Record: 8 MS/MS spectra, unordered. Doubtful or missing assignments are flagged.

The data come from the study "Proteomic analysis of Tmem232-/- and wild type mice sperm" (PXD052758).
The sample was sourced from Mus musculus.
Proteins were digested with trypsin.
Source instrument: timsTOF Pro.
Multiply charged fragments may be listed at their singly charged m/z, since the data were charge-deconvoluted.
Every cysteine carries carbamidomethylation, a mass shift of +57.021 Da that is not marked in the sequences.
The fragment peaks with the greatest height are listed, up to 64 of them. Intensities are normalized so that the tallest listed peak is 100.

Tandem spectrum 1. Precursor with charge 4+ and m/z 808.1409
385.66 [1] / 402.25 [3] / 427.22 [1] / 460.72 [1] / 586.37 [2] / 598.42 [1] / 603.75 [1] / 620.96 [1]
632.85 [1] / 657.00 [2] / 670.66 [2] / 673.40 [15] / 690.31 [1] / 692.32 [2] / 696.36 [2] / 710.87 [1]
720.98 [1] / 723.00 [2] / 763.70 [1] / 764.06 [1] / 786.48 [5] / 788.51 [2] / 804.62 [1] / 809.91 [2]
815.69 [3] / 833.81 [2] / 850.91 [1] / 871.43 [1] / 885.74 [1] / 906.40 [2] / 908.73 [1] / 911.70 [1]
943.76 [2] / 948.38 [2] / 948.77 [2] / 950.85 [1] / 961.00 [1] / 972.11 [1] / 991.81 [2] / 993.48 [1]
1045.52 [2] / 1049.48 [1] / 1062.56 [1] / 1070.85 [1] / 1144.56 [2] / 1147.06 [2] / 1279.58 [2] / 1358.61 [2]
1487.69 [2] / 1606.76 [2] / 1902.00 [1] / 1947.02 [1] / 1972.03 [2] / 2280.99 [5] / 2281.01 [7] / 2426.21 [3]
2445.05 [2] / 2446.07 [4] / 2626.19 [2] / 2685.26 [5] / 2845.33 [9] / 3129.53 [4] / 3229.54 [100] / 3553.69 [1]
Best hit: VGTKCCTLPEDQRLPCVEDYLSAILNR plus a sodium ion in place of a proton (+21.982 Da), site not determined
Certainty: low
Measured neutral mass: 3228.534 Da
Marked peaks:
385.66 [1] ? / 402.25 [3] y3 / 427.22 [1] ? / 460.72 [1] b8++ / 586.37 [2] y5 / 598.42 [1] ? / 603.75 [1] ? / 620.96 [1] ?
632.85 [1] ? / 657.00 [2] ? / 670.66 [2] ? / 673.40 [15] y6 / 690.31 [1] ? / 692.32 [2] ? / 696.36 [2] ? / 710.87 [1] ?
720.98 [1] ? / 723.00 [2] ? / 763.70 [1] ? / 764.06 [1] ? / 786.48 [5] y7 / 788.51 [2] ? / 804.62 [1] ? / 809.91 [2] ?
815.69 [3] ? / 833.81 [2] ? / 850.91 [1] ? / 871.43 [1] ? / 885.74 [1] ? / 906.40 [2] ? / 908.73 [1] ? / 911.70 [1] ?
943.76 [2] ? / 948.38 [2] ? / 948.77 [2] y23+++ / 950.85 [1] ? / 961.00 [1] ? / 972.11 [1] ? / 991.81 [2] ? / 993.48 [1] ?
1045.52 [2] ? / 1049.48 [1] ? / 1062.56 [1] ? / 1070.85 [1] ? / 1144.56 [2] ? / 1147.06 [2] y19-NH3++ / 1279.58 [2] ? / 1358.61 [2] ?
1487.69 [2] ? / 1606.76 [2] ? / 1902.00 [1] ? / 1947.02 [1] y16 / 1972.03 [2] ? / 2280.99 [5] ? / 2281.01 [7] b19 / 2426.21 [3] ?
2445.05 [2] ? / 2446.07 [4] ? / 2626.19 [2] b22-H2O / 2685.26 [5] ? / 2845.33 [9] ? / 3129.53 [4] ? / 3229.54 [100] p / 3553.69 [1] ?

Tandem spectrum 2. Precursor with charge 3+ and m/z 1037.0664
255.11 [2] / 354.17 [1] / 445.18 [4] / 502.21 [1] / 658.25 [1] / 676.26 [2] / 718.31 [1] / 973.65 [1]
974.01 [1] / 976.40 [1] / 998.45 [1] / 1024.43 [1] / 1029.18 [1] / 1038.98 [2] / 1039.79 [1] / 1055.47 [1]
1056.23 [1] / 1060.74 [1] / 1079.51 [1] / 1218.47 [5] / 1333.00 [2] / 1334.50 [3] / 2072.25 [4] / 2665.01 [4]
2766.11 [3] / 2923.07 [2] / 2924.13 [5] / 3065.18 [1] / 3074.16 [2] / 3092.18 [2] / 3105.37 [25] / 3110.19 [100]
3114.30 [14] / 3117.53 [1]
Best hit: GQCVNTP(ox)GDFECKCDEGYESGFMM(ox)MK
Certainty: very low
Also possible: GQCVNTP(ox)GDFECKCDEGYESGFM(ox)MMK, very low; GQCVNTP(ox)GDFECKCDEGYESGFMMM(ox)K, very low
Measured neutral mass: 3108.177 Da
Marked peaks, assuming the first:
255.11 [2] ? / 354.17 [1] ? / 445.18 [4] b4 / 502.21 [1] ? / 658.25 [1] ? / 676.26 [2] ? / 718.31 [1] ? / 973.65 [1] ?
974.01 [1] ? / 976.40 [1] y8 / 998.45 [1] ? / 1024.43 [1] ? / 1029.18 [1] ? / 1038.98 [2] ? / 1039.79 [1] ? / 1055.47 [1] ?
1056.23 [1] ? / 1060.74 [1] ? / 1079.51 [1] ? / 1218.47 [5] ? / 1333.00 [2] y22++ / 1334.50 [3] b23-NH3++ / 2072.25 [4] ? / 2665.01 [4] y22
2766.11 [3] ? / 2923.07 [2] ? / 2924.13 [5] y24 / 3065.18 [1] ? / 3074.16 [2] ? / 3092.18 [2] ? / 3105.37 [25] ? / 3110.19 [100] ?
3114.30 [14] ? / 3117.53 [1] ?

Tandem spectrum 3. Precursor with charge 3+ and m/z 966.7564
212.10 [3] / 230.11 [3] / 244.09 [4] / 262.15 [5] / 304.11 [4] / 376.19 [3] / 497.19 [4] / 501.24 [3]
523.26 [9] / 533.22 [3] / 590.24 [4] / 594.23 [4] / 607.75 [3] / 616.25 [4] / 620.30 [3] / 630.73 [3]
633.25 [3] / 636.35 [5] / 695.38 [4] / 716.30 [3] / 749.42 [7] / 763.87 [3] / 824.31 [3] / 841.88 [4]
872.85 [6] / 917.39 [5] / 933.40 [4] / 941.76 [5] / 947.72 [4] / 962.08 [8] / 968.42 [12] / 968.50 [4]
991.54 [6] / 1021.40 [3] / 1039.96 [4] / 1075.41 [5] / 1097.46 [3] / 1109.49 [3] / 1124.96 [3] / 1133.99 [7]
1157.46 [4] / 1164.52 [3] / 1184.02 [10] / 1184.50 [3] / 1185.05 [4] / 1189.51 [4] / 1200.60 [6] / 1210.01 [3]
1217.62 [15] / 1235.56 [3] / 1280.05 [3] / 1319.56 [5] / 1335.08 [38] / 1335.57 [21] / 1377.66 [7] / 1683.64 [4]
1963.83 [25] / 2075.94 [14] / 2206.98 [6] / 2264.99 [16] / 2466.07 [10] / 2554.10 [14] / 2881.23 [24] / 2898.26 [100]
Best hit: TQDSTTGMLAEGCFCPENQLLFNSR, carrying a sodium ion in place of a proton (+21.982 Da) at an undetermined site
Certainty: high
From protein: Mucin-2 (Muc5b, E9Q5I3)
Measured neutral mass: 2897.247 Da
Marked peaks:
212.10 [3] b2-H2O / 230.11 [3] b2 / 244.09 [4] ? / 262.15 [5] y2 / 304.11 [4] ? / 376.19 [3] y3 / 497.19 [4] ? / 501.24 [3] ?
523.26 [9] y4 / 533.22 [3] b5 / 590.24 [4] ? / 594.23 [4] ? / 607.75 [3] ? / 616.25 [4] b6-H2O / 620.30 [3] ? / 630.73 [3] ?
633.25 [3] ? / 636.35 [5] y5 / 695.38 [4] ? / 716.30 [3] ? / 749.42 [7] y6 / 763.87 [3] ? / 824.31 [3] ? / 841.88 [4] ?
872.85 [6] ? / 917.39 [5] b9-H2O / 933.40 [4] ? / 941.76 [5] ? / 947.72 [4] ? / 962.08 [8] ? / 968.42 [12] ? / 968.50 [4] ?
991.54 [6] y8 / 1021.40 [3] ? / 1039.96 [4] ? / 1075.41 [5] ? / 1097.46 [3] ? / 1109.49 [3] ? / 1124.96 [3] ? / 1133.99 [7] ?
1157.46 [4] b11 / 1164.52 [3] ? / 1184.02 [10] ? / 1184.50 [3] ? / 1185.05 [4] ? / 1189.51 [4] ? / 1200.60 [6] y10-NH3 / 1210.01 [3] ?
1217.62 [15] y10 / 1235.56 [3] ? / 1280.05 [3] ? / 1319.56 [5] ? / 1335.08 [38] y23++ / 1335.57 [21] ? / 1377.66 [7] y11 / 1683.64 [4] ?
1963.83 [25] y16 / 2075.94 [14] ? / 2206.98 [6] ? / 2264.99 [16] y19 / 2466.07 [10] ? / 2554.10 [14] y22 / 2881.23 [24] ? / 2898.26 [100] ?

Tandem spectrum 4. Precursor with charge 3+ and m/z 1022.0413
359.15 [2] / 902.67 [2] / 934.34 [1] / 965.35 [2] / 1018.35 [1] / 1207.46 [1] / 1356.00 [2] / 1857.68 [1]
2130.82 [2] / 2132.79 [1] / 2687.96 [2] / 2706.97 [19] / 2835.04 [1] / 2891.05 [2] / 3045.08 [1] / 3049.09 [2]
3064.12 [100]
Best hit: TAGEPCASCPDHCEDGLCTNSCGHEDK
Certainty: low
Measured neutral mass: 3063.102 Da
Marked peaks:
359.15 [2] b4 / 902.67 [2] ? / 934.34 [1] b9 / 965.35 [2] ? / 1018.35 [1] ? / 1207.46 [1] y10 / 1356.00 [2] ? / 1857.68 [1] b17
2130.82 [2] y18 / 2132.79 [1] ? / 2687.96 [2] y23-H2O / 2706.97 [19] ? / 2835.04 [1] y24 / 2891.05 [2] ? / 3045.08 [1] ? / 3049.09 [2] ?
3064.12 [100] p

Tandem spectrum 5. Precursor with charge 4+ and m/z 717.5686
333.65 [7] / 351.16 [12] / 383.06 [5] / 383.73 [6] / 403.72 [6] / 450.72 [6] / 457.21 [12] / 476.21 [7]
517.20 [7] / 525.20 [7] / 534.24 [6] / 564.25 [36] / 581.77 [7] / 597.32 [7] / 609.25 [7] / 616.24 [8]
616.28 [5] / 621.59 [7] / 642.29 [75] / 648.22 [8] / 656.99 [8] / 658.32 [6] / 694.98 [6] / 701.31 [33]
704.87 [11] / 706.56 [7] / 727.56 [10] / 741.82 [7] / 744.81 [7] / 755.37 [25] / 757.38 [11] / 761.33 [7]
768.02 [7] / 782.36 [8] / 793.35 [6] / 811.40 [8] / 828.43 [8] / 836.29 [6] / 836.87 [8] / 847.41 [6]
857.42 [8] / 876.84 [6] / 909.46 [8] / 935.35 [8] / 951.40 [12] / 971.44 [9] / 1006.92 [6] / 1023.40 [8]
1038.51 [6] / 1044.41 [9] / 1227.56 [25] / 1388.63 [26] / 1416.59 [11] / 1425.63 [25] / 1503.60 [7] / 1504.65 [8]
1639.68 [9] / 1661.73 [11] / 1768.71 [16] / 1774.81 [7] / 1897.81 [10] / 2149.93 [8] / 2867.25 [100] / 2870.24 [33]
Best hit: M(ox)ID(-h2o)VNALTDKECDWLNSYHQTCR
Certainty: very low
Measured neutral mass: 2866.245 Da
Marked peaks:
333.65 [7] ? / 351.16 [12] y5++ / 383.06 [5] ? / 383.73 [6] ? / 403.72 [6] ? / 450.72 [6] ? / 457.21 [12] b4 / 476.21 [7] y7++
517.20 [7] ? / 525.20 [7] ? / 534.24 [6] ? / 564.25 [36] y4 / 581.77 [7] ? / 597.32 [7] ? / 609.25 [7] ? / 616.24 [8] ?
616.28 [5] ? / 621.59 [7] ? / 642.29 [75] b6 / 648.22 [8] ? / 656.99 [8] ? / 658.32 [6] ? / 694.98 [6] ? / 701.31 [33] y5
704.87 [11] ? / 706.56 [7] ? / 727.56 [10] ? / 741.82 [7] ? / 744.81 [7] ? / 755.37 [25] b7 / 757.38 [11] ? / 761.33 [7] ?
768.02 [7] ? / 782.36 [8] ? / 793.35 [6] ? / 811.40 [8] ? / 828.43 [8] ? / 836.29 [6] ? / 836.87 [8] ? / 847.41 [6] ?
857.42 [8] ? / 876.84 [6] ? / 909.46 [8] ? / 935.35 [8] ? / 951.40 [12] y7 / 971.44 [9] b9 / 1006.92 [6] ? / 1023.40 [8] ?
1038.51 [6] ? / 1044.41 [9] ? / 1227.56 [25] ? / 1388.63 [26] b12 / 1416.59 [11] ? / 1425.63 [25] ? / 1503.60 [7] ? / 1504.65 [8] ?
1639.68 [9] y12 / 1661.73 [11] ? / 1768.71 [16] y13 / 1774.81 [7] ? / 1897.81 [10] ? / 2149.93 [8] b18-NH3 / 2867.25 [100] p / 2870.24 [33] ?

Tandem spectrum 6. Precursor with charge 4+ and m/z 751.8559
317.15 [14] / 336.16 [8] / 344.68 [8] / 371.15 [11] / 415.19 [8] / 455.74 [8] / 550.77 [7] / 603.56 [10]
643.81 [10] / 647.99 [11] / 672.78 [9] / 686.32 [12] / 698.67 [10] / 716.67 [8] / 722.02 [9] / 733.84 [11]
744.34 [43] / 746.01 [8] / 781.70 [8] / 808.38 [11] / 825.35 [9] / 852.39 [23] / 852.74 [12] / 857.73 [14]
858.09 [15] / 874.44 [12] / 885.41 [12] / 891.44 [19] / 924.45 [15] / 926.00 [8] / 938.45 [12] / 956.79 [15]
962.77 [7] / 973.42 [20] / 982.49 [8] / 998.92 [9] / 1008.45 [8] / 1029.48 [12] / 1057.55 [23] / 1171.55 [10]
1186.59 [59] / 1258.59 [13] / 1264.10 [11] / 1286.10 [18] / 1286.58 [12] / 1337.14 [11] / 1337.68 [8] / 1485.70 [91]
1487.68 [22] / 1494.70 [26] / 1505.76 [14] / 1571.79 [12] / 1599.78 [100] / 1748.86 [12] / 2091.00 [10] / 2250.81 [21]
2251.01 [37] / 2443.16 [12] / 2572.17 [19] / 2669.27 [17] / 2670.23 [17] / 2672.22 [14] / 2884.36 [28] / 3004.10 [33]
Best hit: YGVKPHDIFEANDLFENTNHTQVQST
Certainty: high
Chemical formula: C132H194N36O45
Matched intensity: 29%
Bonds covered: 10 of 25
From protein: Calponin-1 (Cnn1, Q08091)
Measured neutral mass: 3003.394 Da
Peptide ends: one end was not made by the enzyme
Marked peaks:
317.15 [14] y3-H2O / 336.16 [8] ? / 344.68 [8] ? / 371.15 [11] ? / 415.19 [8] ? / 455.74 [8] b8++ / 550.77 [7] ? / 603.56 [10] ?
643.81 [10] ? / 647.99 [11] ? / 672.78 [9] ? / 686.32 [12] ? / 698.67 [10] ? / 716.67 [8] ? / 722.02 [9] ? / 733.84 [11] ?
744.34 [43] ? / 746.01 [8] ? / 781.70 [8] ? / 808.38 [11] y14-H2O++ / 825.35 [9] ? / 852.39 [23] ? / 852.74 [12] ? / 857.73 [14] b22+++
858.09 [15] ? / 874.44 [12] ? / 885.41 [12] ? / 891.44 [19] ? / 924.45 [15] ? / 926.00 [8] ? / 938.45 [12] b16++ / 956.79 [15] ?
962.77 [7] ? / 973.42 [20] ? / 982.49 [8] ? / 998.92 [9] ? / 1008.45 [8] ? / 1029.48 [12] ? / 1057.55 [23] b9 / 1171.55 [10] b20++
1186.59 [59] b10 / 1258.59 [13] ? / 1264.10 [11] ? / 1286.10 [18] b22++ / 1286.58 [12] ? / 1337.14 [11] ? / 1337.68 [8] ? / 1485.70 [91] ?
1487.68 [22] ? / 1494.70 [26] ? / 1505.76 [14] ? / 1571.79 [12] a14 / 1599.78 [100] b14 / 1748.86 [12] ? / 2091.00 [10] b18 / 2250.81 [21] ?
2251.01 [37] ? / 2443.16 [12] b21 / 2572.17 [19] ? / 2669.27 [17] ? / 2670.23 [17] b23 / 2672.22 [14] ? / 2884.36 [28] ? / 3004.10 [33] ?

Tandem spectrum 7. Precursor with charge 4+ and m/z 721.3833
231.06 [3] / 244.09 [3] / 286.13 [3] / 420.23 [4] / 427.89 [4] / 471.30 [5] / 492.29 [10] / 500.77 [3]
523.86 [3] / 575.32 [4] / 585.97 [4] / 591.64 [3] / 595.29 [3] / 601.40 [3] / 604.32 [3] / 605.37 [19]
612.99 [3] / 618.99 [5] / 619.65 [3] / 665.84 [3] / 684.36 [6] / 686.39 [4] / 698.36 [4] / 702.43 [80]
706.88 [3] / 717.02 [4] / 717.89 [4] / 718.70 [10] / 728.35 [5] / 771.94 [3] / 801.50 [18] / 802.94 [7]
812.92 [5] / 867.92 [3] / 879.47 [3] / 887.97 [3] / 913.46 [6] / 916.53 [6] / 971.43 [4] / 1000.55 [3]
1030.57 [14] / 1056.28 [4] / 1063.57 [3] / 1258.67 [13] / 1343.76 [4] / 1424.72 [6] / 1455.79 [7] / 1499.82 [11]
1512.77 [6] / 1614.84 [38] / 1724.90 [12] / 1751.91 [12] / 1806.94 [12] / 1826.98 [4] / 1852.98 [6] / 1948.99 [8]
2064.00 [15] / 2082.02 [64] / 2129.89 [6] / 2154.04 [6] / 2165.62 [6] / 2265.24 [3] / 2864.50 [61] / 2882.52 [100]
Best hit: not identified
Measured neutral mass: 2881.504 Da

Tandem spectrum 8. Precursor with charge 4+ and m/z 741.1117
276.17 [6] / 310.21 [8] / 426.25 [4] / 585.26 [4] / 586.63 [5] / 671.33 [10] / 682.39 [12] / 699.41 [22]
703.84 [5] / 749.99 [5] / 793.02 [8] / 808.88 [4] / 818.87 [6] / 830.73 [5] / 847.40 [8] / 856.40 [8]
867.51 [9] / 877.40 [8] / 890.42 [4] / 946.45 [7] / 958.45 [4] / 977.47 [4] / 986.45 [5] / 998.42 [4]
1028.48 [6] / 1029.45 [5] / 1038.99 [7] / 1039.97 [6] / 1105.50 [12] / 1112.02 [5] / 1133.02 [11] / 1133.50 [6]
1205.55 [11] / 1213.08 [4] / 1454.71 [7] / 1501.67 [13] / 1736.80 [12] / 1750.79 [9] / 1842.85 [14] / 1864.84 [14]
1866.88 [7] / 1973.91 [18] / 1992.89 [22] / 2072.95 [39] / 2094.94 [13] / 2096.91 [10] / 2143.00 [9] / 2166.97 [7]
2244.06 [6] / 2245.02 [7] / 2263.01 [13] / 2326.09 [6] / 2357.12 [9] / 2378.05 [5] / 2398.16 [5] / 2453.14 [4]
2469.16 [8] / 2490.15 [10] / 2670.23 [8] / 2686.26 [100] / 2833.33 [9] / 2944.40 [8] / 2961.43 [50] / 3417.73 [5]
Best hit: KFPVLNPATEEVICHVEEGDKADVDK plus a sodium ion in place of a proton (+21.982 Da), site not determined
Certainty: low
Measured neutral mass: 2960.418 Da
Marked peaks:
276.17 [6] b2 / 310.21 [8] ? / 426.25 [4] ? / 585.26 [4] ? / 586.63 [5] b15+++ / 671.33 [10] y12++ / 682.39 [12] b6-NH3 / 699.41 [22] b6
703.84 [5] ? / 749.99 [5] ? / 793.02 [8] y21+++ / 808.88 [4] ? / 818.87 [6] ? / 830.73 [5] y22+++ / 847.40 [8] y8 / 856.40 [8] ?
867.51 [9] b8 / 877.40 [8] ? / 890.42 [4] ? / 946.45 [7] ? / 958.45 [4] y9-H2O / 977.47 [4] ? / 986.45 [5] ? / 998.42 [4] ?
1028.48 [6] ? / 1029.45 [5] ? / 1038.99 [7] ? / 1039.97 [6] ? / 1105.50 [12] y10 / 1112.02 [5] ? / 1133.02 [11] ? / 1133.50 [6] ?
1205.55 [11] ? / 1213.08 [4] ? / 1454.71 [7] ? / 1501.67 [13] y13 / 1736.80 [12] ? / 1750.79 [9] ? / 1842.85 [14] ? / 1864.84 [14] y16
1866.88 [7] ? / 1973.91 [18] ? / 1992.89 [22] ? / 2072.95 [39] ? / 2094.94 [13] y18 / 2096.91 [10] ? / 2143.00 [9] ? / 2166.97 [7] ?
2244.06 [6] ? / 2245.02 [7] y20-H2O / 2263.01 [13] y20 / 2326.09 [6] ? / 2357.12 [9] ? / 2378.05 [5] ? / 2398.16 [5] b21-NH3 / 2453.14 [4] ?
2469.16 [8] b22-NH3 / 2490.15 [10] y22 / 2670.23 [8] ? / 2686.26 [100] y24 / 2833.33 [9] y25 / 2944.40 [8] ? / 2961.43 [50] p / 3417.73 [5] ?